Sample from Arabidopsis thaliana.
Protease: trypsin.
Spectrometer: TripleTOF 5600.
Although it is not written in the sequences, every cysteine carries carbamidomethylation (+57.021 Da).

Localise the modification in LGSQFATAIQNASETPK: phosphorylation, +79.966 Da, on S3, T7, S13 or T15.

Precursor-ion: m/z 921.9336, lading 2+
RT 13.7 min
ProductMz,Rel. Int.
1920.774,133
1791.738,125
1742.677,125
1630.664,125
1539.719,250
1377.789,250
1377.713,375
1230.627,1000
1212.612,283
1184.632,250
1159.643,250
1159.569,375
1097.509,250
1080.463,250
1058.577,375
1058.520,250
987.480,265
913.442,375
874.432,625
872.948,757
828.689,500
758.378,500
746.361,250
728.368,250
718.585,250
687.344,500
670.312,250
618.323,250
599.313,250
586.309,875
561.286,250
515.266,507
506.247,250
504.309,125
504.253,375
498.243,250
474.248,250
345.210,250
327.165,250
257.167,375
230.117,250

The site is S3, that is, LGS[Phospho]QFATAIQNASETPK. Putting the modification on S3 matches y11 at 1159.569, y12 at 1230.627 and y13 at 1377.713; putting it on T7 does not. y8 at 874.432, y11 at 1159.569 and y12 at 1230.627 can be explained by S3 but not by S13. The evidence from y8 at 874.432, y11 at 1159.569 and y12 at 1230.627 fits S3 and not T15.

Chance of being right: 0.99
Ions assigned: y12 at 1230.627, b6-H3PO4 at 586.309, precursor-H3PO4++ at 872.948, y8 at 874.432, b5-H3PO4 at 515.266, b7-H3PO4 at 687.344, b8-H3PO4 at 758.378, y11 at 1159.569, precursor-NH3++ at 913.442, y13 at 1377.713, y12-H2O at 1212.612, y9 at 987.480, y3 at 345.210, y4 at 474.248, y5 at 561.286, y7-H2O at 728.368, y7 at 746.361, y10 at 1058.520, b10-NH3 at 1080.463, b10 at 1097.509, b12-H3PO4 at 1184.632